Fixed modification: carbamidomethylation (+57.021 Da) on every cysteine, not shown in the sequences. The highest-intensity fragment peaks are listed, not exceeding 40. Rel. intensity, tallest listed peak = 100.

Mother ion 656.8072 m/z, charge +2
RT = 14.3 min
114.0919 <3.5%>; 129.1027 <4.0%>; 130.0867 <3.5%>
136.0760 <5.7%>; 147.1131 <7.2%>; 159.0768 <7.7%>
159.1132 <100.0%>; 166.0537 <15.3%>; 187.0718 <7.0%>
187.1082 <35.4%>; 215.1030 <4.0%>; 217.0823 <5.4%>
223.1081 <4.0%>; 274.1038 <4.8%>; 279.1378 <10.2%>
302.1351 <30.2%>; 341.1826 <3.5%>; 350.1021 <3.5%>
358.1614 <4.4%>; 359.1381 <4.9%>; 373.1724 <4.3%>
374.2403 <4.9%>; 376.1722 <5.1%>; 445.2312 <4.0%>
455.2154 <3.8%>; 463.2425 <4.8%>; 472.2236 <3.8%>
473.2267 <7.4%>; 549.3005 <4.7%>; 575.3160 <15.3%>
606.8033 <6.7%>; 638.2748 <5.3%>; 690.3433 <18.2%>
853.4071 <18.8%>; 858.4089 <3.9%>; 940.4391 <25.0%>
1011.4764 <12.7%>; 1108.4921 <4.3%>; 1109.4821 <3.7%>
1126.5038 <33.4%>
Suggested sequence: SVDASYDSNNIK
Certainty: near certain, 99%
Mods: none
Elemental formula: C54H85N15O23
Monoisotopic mass: 1311.5943 Da
Precursor mass error: +4.2 ppm
Bond coverage: 8 of 11
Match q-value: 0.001
Species: Legionella pneumophila
Observed mass: 1311.600 Da
Matched peaks:
ion	m/z
y1-H2O	129.1027
y1-NH3	130.0867
immonium Y	136.0760
y1	147.1131
AS internal	159.0768
a2	159.1132
DA internal	187.0718
b2	187.1082
VD internal	215.1030
DAS internal	274.1038
b3	302.1351
b4	373.1724
y3	374.2403
y5	575.3160
y6	690.3433
y7	853.4071
y8	940.4391
y9	1011.4764
y10-H2O	1108.4921
y10-NH3	1109.4821
y10	1126.5038

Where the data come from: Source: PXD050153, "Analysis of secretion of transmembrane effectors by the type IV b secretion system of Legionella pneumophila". In terms of species, the sample is from Legionella pneumophila. Protease for the digest: trypsin. Instrument = Q Exactive; fragmentation = HCD.